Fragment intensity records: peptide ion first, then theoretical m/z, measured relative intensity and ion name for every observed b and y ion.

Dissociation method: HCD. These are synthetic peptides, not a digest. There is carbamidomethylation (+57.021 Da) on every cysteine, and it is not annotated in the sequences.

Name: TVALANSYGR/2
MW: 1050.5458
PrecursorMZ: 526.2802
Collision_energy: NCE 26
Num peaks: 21
175.12 1 y1
201.12 66 b2
232.14 3 y2
272.16 46 b3
298.64 1 y5^2
334.16 1 y6^2
385.24 9 b4
390.70 3 y7^2
395.20 4 y3
426.22 12 y8^2
456.28 3 b5
475.76 2 y9^2
482.24 8 y4
570.32 1 b6
596.28 28 y5
657.36 1 b7
667.32 55 y6
780.40 28 y7
820.42 1 b8
851.44 100 y8
950.51 1 y9

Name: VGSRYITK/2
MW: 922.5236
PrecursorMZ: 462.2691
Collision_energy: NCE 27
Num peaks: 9
147.11 75 y1
157.10 12 b2
248.16 75 y2
412.73 30 y7^2
563.29 11 b5
676.38 100 b6
767.44 20 y6
777.43 94 b7
824.46 58 y7

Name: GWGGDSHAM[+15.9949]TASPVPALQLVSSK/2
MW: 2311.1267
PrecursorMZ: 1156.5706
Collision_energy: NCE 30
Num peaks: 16
321.18 44 y3
420.25 28 y4
533.33 34 y5
661.39 32 y6
697.27 40 b7
768.31 40 b8
774.47 12 y7
915.34 10 b9
920.49 10 y18^2
942.56 100 y9
1087.43 11 b11
1138.68 41 y11
1174.46 16 b12
1225.72 15 y12
1370.58 71 b14
1397.80 11 y14

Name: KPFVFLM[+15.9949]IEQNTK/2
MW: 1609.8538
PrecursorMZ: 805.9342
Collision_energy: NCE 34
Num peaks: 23
147.11 53 y1
226.15 100 b2
248.16 63 y2
362.20 61 y3
373.22 61 b3
440.24 12 b7^2
472.29 84 b4
490.26 54 y4
496.76 4 y8^2
561.31 4 b9^2
625.34 3 b10^2
732.39 54 y6
732.88 6 b12^2
741.89 28 y12^2
879.42 58 y7
992.51 53 y8
1121.61 32 b9
1139.58 79 y9
1238.64 36 y10
1249.66 11 b10
1363.71 7 b11
1385.71 31 y11
1482.77 30 y12

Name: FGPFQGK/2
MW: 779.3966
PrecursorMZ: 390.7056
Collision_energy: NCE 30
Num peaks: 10
147.11 5 y1
204.13 17 y2
205.10 24 b2
288.66 100 y5^2
302.15 9 b3
317.17 7 y6^2
332.19 28 y3
479.26 55 y4
576.31 59 y5
633.34 91 y6

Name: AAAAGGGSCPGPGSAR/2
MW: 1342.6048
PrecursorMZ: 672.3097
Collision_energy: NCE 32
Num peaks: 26
143.08 24 b2
175.12 5 y1
214.12 57 b3
246.16 5 y2
285.16 10 b4
333.19 3 y3
342.18 5 b5
390.21 2 y4
399.20 3 b6
401.19 5 y8^2
456.22 2 b7
487.26 13 y5
501.72 3 y11^2
530.24 9 y12^2
544.28 8 y6
565.75 9 y13^2
601.27 3 y14^2
641.34 100 y7
703.28 2 b9
801.37 24 y8
888.40 14 y9
945.42 22 y10
1002.44 39 y11
1059.46 93 y12
1130.50 23 y13
1201.54 6 y14

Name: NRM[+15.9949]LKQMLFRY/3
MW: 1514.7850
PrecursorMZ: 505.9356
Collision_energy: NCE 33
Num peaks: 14
182.08 36 y1
271.15 11 b2
330.19 5 b5^2
338.18 8 y2
394.22 19 b6^2
418.19 20 b3
459.74 9 b7^2
485.25 50 y3
531.27 42 b4
598.33 67 y4
659.37 24 b5
729.38 100 y5
857.43 64 y6
985.53 5 y7

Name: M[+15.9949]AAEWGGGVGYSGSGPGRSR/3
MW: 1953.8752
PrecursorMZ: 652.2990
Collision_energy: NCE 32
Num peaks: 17
175.12 7 y1
219.08 34 b2
262.15 3 y2
290.12 19 b3
387.20 2 y8^2
419.16 9 b4
540.76 10 y11^2
618.81 5 y13^2
647.32 26 y14^2
675.83 100 y15^2
768.87 95 y16^2
773.40 3 y8
833.39 71 y17^2
860.43 5 y9
868.91 67 y18^2
904.43 19 y19^2
1080.52 2 y11